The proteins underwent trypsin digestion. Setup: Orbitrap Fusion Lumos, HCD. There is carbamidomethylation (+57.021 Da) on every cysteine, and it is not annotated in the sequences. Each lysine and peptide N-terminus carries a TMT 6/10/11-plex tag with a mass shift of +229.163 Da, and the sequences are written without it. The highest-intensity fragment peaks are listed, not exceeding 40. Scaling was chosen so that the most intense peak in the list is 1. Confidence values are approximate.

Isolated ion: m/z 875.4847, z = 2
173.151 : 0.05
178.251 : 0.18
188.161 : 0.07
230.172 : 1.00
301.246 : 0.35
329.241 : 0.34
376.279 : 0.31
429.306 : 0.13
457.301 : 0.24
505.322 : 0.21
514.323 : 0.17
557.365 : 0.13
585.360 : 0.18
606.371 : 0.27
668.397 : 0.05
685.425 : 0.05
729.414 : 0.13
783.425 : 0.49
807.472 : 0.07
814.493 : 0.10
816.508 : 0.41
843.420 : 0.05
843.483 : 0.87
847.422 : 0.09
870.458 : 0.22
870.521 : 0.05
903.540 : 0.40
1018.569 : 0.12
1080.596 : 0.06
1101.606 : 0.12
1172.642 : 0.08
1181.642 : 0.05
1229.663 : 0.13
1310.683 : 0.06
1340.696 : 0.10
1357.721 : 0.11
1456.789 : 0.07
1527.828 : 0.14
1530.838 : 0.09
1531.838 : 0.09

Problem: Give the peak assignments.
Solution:
230.172	whole tag
301.246	a(1)
329.241	b(1)
376.279	y(1)
429.306	a(2)
457.301	b(2)
505.322	y(2)
514.323	b(3)
557.365	a(4)
585.360	b(4)
606.371	y(3)
668.397	b(5)-CH4SO
783.425	b(6)-CH4SO
816.508	y(5)
843.483	parent-CH4SO++
847.422	b(6)
870.458	b(7)-CH4SO
903.540	y(6)
1018.569	y(7)
1080.596	b(9)-CH4SO
1101.606	y(8)-CH4SO
1172.642	y(9)-CH4SO
1181.642	b(10)-CH4SO
1229.663	y(10)-CH4SO
1310.683	b(11)-CH4SO
1357.721	y(11)-CH4SO

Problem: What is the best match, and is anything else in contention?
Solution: VQGAM(ox)DSPLTEK
Probability correct: 99%